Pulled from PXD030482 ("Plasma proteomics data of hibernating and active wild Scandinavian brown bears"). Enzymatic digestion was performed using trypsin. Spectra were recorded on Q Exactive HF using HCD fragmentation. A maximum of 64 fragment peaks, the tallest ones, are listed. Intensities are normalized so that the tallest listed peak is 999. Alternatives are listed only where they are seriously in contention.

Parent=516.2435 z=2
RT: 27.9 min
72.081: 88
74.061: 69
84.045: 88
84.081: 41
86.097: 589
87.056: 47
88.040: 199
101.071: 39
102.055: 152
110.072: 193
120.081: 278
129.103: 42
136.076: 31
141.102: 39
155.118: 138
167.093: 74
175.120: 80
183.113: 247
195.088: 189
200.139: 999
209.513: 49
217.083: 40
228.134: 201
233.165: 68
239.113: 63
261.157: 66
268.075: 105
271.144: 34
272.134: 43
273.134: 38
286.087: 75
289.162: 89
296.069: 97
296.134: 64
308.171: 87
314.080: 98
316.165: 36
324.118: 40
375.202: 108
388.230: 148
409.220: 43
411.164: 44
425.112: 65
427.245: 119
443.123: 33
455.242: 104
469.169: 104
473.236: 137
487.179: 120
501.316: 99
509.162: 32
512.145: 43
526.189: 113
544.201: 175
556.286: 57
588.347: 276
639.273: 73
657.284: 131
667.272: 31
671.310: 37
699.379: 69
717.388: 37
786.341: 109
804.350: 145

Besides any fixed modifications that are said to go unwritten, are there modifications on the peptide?
No, none.

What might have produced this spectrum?
NLFLGHTDD
Posterior probability: 98%

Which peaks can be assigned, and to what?
y4 487.179, y5 544.201, y6 657.284, y7 804.350, b2 228.134, b3 375.202, y4-18 469.169, y5-18 526.189, y6-18 639.273, y7-18 786.341, a1 87.056, a2 200.139, int GH-28 167.093, int GH 195.088, int TD 217.083, int HT 239.113, int GHT 296.134, int LGH 308.171, int LGHT 409.220, int GHTD 411.164, int FLGH 455.242, Imm-T 74.061, Imm-L/I 86.097, Imm-D 88.040, Imm-H 110.072, Imm-F 120.081

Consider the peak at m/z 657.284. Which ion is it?
Assignment for m/z 657.284: y6, i.e. the last 6 residues (LGHTDD), charge 1+.